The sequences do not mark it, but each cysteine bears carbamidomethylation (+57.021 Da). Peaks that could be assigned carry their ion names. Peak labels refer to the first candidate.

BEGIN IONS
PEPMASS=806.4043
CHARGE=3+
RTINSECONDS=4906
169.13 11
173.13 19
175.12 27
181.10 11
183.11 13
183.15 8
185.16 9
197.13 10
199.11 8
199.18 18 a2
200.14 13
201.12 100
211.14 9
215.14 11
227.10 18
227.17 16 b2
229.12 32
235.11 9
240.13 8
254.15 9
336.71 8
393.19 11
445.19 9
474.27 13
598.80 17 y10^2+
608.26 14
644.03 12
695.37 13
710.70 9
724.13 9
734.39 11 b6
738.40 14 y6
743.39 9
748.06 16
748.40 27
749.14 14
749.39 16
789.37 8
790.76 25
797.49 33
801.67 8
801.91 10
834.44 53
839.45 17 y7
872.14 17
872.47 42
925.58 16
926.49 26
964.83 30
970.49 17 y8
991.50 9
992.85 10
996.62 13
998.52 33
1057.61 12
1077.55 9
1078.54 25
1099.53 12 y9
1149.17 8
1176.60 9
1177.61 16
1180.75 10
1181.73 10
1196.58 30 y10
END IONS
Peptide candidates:
  LLTFMQLAESSPEMTFETLTK, probability 90%
Modifications: none
Formula: C108H173N23O35S2
Calculated mass: 2416.1906 Da
Mass error: +0.2 ppm
Backbone bonds with an ion: 7 of 20
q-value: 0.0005
Source protein: Eukaryotic translation initiation factor 3 subunit M (eIF3m, Q7JVI3)
Position in protein: 280-300
Protein's organism: Drosophila melanogaster
Observed mass: 2416.191 Da
Order not fixed by the main ion series: T3-Q6, L7-S11, F16-K21

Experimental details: The material is from Drosophila melanogaster. The sample: material: ovary; genotype: transgenic Zucchini-TurboID; treatment: bait: Zucchini-TurboID; extract: streptavidin-enriched biotinylated peptides. The peptides come from proteins digested with trypsin. Precursors were fragmented using HCD; instrument: Orbitrap Eclipse.